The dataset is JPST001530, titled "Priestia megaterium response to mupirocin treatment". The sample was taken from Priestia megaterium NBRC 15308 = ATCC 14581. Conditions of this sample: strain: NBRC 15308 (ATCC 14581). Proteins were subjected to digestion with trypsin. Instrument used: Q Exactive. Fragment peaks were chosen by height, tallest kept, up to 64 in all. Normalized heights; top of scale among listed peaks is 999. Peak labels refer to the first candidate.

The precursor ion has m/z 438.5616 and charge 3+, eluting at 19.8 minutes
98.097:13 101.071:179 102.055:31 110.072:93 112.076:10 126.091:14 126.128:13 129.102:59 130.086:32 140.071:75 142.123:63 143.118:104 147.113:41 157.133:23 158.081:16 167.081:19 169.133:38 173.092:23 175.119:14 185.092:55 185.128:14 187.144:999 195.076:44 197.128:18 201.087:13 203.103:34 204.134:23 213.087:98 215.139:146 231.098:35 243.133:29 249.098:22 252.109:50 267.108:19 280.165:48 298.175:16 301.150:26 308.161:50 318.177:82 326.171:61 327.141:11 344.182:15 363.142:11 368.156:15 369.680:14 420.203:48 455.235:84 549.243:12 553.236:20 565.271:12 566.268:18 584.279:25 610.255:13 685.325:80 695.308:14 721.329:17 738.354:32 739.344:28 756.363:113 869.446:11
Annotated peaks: 147.113 is y1; 204.134 is y2; 318.177 is y3; 455.235 is y4; 584.279 is y5; 685.325 is y6; 756.363 is y7; 869.446 is y8; 215.139 is b2; 344.182 is b3; 129.102 is y1-H2O; 130.086 is y1-NH3; 301.150 is y3-NH3; 566.268 is y5-H2O; 738.354 is y7-H2O; 369.680 is y7-H2O++; 197.128 is b2-H2O; 326.171 is b3-H2O; 187.144 is a2; 157.133 is IA-CO internal; 173.092 is AT internal; 185.128 is IA internal; 203.103 is ET-CO internal; 213.087 is ET-H2O internal; 231.098 is ET internal; 243.133 is LE internal; 249.098 is EH-H2O internal; 252.109 is HN internal; 267.108 is EH internal; 368.156 is TEH internal; 102.055 is immonium E; 110.072 is immonium H
Candidates, best first:
#1 TLETIATEHNGK (99%)
Mods: none
Molecular formula: C55H92N16O21
Monoisotopic mass: 1312.6623 Da
Precursor error: +0.5 ppm
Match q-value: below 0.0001
From protein: S-adenosylmethionine:tRNA ribosyltransferase-isomerase (queA, A0A0B6AWG2)
Protein positions: 259-270
Taxon: Priestia megaterium